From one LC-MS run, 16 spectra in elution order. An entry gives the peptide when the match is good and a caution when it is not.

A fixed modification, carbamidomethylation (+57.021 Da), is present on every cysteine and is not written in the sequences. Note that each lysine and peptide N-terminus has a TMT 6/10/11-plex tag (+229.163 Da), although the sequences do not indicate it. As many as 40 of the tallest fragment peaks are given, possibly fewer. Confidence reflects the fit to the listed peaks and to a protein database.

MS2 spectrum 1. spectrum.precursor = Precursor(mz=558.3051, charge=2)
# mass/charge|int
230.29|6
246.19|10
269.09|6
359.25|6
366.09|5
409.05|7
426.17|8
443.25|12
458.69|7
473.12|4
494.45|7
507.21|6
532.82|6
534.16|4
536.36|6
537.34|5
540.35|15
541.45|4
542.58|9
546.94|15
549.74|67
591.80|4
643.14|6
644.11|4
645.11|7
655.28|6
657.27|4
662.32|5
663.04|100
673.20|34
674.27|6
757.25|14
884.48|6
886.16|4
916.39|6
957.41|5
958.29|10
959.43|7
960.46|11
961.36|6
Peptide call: ENSLPNGR (leaning)
Fragment ions: 359.25 = b1 | 426.17 = y4-NH3 | 443.25 = y4 | 473.12 = b2 | 655.28 = b4-H2O | 673.20 = b4 | 674.27 = b4 M+1 | 757.25 = y7 | 884.48 = b6

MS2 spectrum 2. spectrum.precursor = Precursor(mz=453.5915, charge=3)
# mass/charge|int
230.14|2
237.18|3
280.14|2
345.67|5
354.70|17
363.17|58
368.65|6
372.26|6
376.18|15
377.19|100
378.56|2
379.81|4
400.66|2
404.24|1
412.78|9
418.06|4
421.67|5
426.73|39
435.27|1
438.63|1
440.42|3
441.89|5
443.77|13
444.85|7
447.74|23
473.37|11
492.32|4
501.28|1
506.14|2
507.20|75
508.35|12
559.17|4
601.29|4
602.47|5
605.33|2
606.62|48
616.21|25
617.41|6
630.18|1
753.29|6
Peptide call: TNNGHVMK (confident)
Mods: only the fixed ones | Error: -1.1 ppm
Fragment ions: 372.26 = y4^2+ | 376.18 = y1 | 377.19 = b5^2+ | 426.73 = b6^2+ | 447.74 = precursor-H2O^3+ | 492.32 = b7^2+ | 507.20 = y2 | 508.35 = y2 M+1 | 559.17 = b3 | 616.21 = b4 | 753.29 = b5

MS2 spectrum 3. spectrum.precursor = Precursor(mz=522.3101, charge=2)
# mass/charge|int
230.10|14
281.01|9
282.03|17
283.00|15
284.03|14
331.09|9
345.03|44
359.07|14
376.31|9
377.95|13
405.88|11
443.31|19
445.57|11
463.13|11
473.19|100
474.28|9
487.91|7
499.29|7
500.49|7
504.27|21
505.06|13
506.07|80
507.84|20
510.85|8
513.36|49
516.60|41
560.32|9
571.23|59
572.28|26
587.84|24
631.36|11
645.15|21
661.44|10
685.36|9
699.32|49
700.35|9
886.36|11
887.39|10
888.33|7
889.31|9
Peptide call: not identified

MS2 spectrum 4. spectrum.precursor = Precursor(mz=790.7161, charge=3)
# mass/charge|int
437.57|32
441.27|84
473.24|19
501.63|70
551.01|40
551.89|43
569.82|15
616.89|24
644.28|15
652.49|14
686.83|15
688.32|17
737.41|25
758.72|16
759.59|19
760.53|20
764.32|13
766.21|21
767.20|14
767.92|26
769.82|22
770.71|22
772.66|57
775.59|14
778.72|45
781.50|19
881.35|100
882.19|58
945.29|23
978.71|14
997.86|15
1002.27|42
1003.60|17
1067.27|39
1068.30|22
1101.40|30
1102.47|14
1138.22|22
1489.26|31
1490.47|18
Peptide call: GSQSVEGAGVMAGEPPSHSSGGR (fairly confident)
Mods: only the fixed ones | Error: +1.3 ppm
Fragment ions: 437.57 = b7^2+ | 441.27 = y9^2+ | 473.24 = b8^2+ | 501.63 = b9^2+ | 569.82 = y12^2+ | 616.89 = b11^2+ | 652.49 = b12^2+ | 688.32 = b5 | 766.21 = y8-H2O | 881.35 = y9 | 882.19 = y9 M+1 | 945.29 = b8 | 997.86 = b19^2+ | 1002.27 = b9 | 1067.27 = y11 | 1068.30 = y11 M+1 | 1101.40 = b10 | 1102.47 = b10 M+1 | 1138.22 = y12

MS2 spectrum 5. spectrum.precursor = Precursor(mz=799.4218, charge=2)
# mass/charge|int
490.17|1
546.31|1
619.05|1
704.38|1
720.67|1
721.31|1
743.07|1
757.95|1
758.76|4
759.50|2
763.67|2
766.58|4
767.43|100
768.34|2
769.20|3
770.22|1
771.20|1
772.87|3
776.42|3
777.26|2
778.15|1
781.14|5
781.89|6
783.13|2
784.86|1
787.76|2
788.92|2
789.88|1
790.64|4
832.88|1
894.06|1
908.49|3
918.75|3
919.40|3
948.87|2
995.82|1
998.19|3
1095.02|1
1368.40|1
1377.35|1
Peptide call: EEMM[Oxidation]QTLNK (leaning); alternatively EEM[Oxidation]MQTLNK (doubtful)
The peaks do not settle the modification site.
Fragment ions for the leading candidate: 766.58 = b4 | 790.64 = precursor-H2O^2+

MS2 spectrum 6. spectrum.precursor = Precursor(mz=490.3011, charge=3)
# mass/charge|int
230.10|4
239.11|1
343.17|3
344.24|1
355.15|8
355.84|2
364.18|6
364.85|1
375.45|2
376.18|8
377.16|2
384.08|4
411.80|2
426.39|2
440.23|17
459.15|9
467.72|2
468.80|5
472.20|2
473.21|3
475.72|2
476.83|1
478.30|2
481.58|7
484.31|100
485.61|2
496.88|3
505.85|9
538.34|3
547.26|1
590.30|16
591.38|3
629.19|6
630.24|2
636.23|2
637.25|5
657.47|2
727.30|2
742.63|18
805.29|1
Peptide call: NDVAIHTLK (confident)
Mods: only the fixed ones | Error: -0.0 ppm
Fragment ions: 355.15 = y4-H2O^2+ | 364.18 = y4^2+ | 376.18 = y1 | 377.16 = y1 M+1 | 440.23 = b6^2+ | 459.15 = b2 | 472.20 = y2-NH3 | 484.31 = precursor-H2O^3+ | 496.88 = y7-H2O^2+ | 505.85 = y7^2+ | 538.34 = b8-H2O^2+ | 590.30 = y3 | 591.38 = y3 M+1 | 629.19 = b4 | 630.24 = b4 M+1

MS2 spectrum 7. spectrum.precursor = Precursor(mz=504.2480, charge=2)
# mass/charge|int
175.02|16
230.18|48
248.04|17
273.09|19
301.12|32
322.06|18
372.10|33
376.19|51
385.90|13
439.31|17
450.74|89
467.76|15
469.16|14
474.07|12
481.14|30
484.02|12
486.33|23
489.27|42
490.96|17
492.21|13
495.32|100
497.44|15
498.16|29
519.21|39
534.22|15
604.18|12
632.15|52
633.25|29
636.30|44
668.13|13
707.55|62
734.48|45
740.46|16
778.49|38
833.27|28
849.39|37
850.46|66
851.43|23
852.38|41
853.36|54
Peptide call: not identified

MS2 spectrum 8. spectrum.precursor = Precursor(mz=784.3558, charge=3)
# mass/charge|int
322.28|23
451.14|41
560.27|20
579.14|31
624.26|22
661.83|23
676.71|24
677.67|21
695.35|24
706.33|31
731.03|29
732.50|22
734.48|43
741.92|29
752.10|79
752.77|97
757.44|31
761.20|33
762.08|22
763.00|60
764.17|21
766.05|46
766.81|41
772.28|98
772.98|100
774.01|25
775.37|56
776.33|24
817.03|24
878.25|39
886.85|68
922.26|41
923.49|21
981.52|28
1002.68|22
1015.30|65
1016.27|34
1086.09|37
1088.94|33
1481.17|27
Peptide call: EM[Oxidation]VEGMGGTQSEQYQEFR (tentative); alternatively EMVEGM[Oxidation]GGTQSEQYQEFR (tentative)
The peaks do not settle the modification site.
Fragment ions for the leading candidate: 322.28 = y2 | 451.14 = y3 | 560.27 = b9-H2O^2+ | 579.14 = y4 | 624.26 = b10-H2O^2+ | 676.71 = b11^2+ | 732.50 = b12-H2O^2+ | 886.85 = b14^2+ | 922.26 = b6 | 1015.30 = b16^2+ | 1086.09 = y8 | 1088.94 = b17^2+

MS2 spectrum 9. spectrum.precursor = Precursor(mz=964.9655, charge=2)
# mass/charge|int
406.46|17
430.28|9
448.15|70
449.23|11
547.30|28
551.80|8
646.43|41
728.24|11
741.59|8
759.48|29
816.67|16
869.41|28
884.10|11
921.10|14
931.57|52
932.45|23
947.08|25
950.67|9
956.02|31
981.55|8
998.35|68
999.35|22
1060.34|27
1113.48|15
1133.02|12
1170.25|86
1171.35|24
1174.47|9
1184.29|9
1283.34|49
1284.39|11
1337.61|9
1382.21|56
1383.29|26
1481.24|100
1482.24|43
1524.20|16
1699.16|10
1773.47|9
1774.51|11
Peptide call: no peptide assigned

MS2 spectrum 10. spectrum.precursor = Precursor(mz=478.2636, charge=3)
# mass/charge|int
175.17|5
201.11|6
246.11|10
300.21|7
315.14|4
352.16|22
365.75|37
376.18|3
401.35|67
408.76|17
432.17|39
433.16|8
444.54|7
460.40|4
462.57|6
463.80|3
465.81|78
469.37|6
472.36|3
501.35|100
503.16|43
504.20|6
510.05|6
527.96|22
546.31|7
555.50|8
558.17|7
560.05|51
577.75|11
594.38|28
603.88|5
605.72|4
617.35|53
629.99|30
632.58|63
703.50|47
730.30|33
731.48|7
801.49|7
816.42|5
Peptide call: DRDSIANRTR (leaning); alternatively DRSDIANRTR (doubtful)
These differ by one swap of neighbours.
Fragment ions for the leading candidate: 175.17 = y1 | 352.16 = b4^2+ | 365.75 = y6^2+ | 408.76 = b5^2+ | 432.17 = y3 | 433.16 = y3 M+1 | 501.35 = b2 or b7^2+ | 546.31 = y4 | 617.35 = y5 | 629.99 = b9^2+ | 703.50 = b4 | 730.30 = y6 | 731.48 = y6 M+1 | 816.42 = b5

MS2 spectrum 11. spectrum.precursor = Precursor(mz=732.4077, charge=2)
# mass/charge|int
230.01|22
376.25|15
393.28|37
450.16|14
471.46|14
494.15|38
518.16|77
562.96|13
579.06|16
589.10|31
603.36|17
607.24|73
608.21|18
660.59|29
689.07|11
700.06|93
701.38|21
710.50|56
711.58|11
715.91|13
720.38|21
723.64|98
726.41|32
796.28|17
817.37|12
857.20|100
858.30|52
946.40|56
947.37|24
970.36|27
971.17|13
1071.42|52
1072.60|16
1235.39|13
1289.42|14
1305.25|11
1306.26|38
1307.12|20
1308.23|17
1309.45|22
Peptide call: YTLPLETQNR (confident)
Mods: only the fixed ones | Error: +1.8 ppm
Fragment ions: 393.28 = b1 | 494.15 = b2 | 518.16 = y4 | 607.24 = b3 | 608.21 = b3 M+1 | 723.64 = precursor-H2O^2+ | 817.37 = b5 | 857.20 = y7 | 858.30 = y7 M+1 | 946.40 = b6 | 947.37 = b6 M+1 | 970.36 = y8 | 971.17 = y8 M+1 | 1071.42 = y9 | 1072.60 = y9 M+1

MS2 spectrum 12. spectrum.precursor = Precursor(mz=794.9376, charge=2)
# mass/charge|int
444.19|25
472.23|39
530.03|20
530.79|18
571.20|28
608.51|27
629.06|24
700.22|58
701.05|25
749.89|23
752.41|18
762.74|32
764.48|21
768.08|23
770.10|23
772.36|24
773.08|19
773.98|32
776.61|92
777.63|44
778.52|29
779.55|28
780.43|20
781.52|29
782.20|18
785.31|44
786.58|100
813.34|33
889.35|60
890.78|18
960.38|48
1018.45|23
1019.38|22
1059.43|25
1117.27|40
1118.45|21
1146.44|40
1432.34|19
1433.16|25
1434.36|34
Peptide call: NQVELFVSPGNR (confident)
Mods: only the fixed ones | Error: +2.2 ppm
Fragment ions: 444.19 = a2 | 472.23 = b2 | 530.03 = y5 | 571.20 = b3 | 629.06 = y6 | 700.22 = b4 | 701.05 = b4 M+1 | 813.34 = b5 | 889.35 = y8 | 960.38 = b6 | 1018.45 = y9 | 1059.43 = b7 | 1117.27 = y10 | 1118.45 = y10 M+1 | 1146.44 = b8

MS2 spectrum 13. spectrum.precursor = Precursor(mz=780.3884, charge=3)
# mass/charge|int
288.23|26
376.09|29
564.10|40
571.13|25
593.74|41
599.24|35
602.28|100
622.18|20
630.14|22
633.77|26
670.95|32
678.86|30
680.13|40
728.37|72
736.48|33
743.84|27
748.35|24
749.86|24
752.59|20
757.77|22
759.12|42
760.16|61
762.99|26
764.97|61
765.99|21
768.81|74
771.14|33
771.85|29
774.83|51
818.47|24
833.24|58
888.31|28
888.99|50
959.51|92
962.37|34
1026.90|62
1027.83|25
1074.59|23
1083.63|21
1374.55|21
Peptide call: DLIHTGVANDHEEDFELR (fairly confident)
Mods: only the fixed ones | Error: +1.8 ppm
Fragment ions: 288.23 = y2 | 564.10 = y4 | 571.13 = b3 | 622.18 = y16-H2O^3+ | 633.77 = b10^2+ | 888.31 = b14^2+ | 962.37 = b15^2+ | 1026.90 = b16^2+ | 1074.59 = y8 | 1374.55 = y11

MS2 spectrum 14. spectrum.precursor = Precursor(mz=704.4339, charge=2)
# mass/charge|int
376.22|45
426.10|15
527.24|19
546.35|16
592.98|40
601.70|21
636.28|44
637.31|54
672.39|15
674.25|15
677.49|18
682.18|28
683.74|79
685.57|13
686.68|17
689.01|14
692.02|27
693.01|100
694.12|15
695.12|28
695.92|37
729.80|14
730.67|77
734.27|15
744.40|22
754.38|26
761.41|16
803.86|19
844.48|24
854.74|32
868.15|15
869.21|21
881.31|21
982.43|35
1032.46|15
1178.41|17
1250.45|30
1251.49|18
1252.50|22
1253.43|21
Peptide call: unassigned

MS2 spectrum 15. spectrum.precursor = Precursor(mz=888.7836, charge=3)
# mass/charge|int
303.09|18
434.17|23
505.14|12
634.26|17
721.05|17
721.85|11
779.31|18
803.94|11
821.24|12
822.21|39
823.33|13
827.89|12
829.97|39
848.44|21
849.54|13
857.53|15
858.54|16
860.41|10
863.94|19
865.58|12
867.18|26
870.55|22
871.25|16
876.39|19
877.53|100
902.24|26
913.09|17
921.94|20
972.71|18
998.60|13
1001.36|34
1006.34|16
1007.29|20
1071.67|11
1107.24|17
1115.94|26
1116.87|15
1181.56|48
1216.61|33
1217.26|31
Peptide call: IETETVVGEQNQTLATSEAMAGR (confident)
Mods: only the fixed ones | Error: +0.5 ppm
Fragment ions: 303.09 = y3 | 434.17 = y4 | 505.14 = y5 | 634.26 = y6 | 721.05 = y7 | 779.31 = b12^2+ | 803.94 = y15^2+ | 822.21 = y8 | 823.33 = y8 M+1 | 829.97 = b13^2+ | 877.53 = b14-H2O^2+ | 902.24 = b6 | 913.09 = b15-H2O^2+ | 921.94 = b15^2+ | 972.71 = b16^2+ or y19-H2O^2+ | 1001.36 = b7 | 1006.34 = y10 | 1071.67 = b18-H2O^2+ | 1107.24 = y11 | 1115.94 = b19^2+ | 1181.56 = b20^2+ | 1216.61 = b21^2+

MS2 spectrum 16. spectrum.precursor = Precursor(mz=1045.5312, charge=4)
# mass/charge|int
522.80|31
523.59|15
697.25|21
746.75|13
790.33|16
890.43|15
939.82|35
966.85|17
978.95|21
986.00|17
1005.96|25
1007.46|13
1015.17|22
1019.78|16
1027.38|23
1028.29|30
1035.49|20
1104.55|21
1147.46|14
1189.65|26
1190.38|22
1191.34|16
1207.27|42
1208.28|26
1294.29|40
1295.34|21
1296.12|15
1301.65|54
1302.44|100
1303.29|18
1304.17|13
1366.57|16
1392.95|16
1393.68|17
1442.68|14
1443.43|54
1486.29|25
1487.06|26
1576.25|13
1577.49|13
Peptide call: ASGAGGAGSQAYSPGQPQGLLGPQAYGQGFGGGQAQDLSK (fairly confident)
Mods: only the fixed ones | Error: +3.2 ppm
Fragment ions: 522.80 = b11^2+ | 697.25 = y12^2+ | 890.43 = y6 | 1027.38 = b11-NH3 | 1104.55 = y20^2+ | 1189.65 = y22^2+ or y10 | 1190.38 = b12-NH3 | 1191.34 = b12-NH3 M+1 | 1207.27 = b12 | 1208.28 = b12 M+1 | 1294.29 = b13 | 1295.34 = b13 M+1 | 1301.65 = b26^2+ | 1302.44 = y24^2+ | 1366.57 = y25^2+ | 1393.68 = y12 or b28^2+ | 1443.43 = y27^2+

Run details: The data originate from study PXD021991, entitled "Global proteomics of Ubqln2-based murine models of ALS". The study covers Homo sapiens and Mus musculus. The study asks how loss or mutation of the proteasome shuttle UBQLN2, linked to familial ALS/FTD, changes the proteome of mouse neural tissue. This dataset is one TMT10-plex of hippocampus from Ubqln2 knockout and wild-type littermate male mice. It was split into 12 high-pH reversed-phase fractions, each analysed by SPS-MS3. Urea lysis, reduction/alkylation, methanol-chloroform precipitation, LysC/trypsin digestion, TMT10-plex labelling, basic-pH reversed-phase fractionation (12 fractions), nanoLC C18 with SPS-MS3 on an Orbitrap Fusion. The sample: material: hippocampus; tmt channels: Ubqln2 knockout and wild type littermates mixed; method: TMT10-plex SPS-MS3, Orbitrap Fusion; fraction: 7. Proteins were proteolysed with trypsin. Method used for fragmentation: CID. Fragment tolerance: 0.5 m/z.